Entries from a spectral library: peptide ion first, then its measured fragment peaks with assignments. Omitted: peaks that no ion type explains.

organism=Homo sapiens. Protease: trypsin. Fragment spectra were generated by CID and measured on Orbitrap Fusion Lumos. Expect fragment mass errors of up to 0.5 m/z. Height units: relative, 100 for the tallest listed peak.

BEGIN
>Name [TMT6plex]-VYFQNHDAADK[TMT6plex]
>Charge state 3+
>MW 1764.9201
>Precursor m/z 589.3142
329.2 | 6.65 (b1),
376.3 | 59.82 (y1),
377.3 | 15.89 (y1 isotope),
443.5 | 40.42 (y6++),
491.4 | 46.02 (y2),
510.1 | 53.34 (b6++),
562.4 | 74.33 (y3),
563.4 | 34.23 (y3 isotope),
567.3 | 94.72 (b7++),
602.8 | 17.82 (b8++),
633.4 | 100.00 (y4),
639.5 | 8.43 (b3),
748.5 | 77.53 (y5),
767.5 | 23.60 (b4),
881.5 | 39.83 (b5)
END
P(correct): 0.99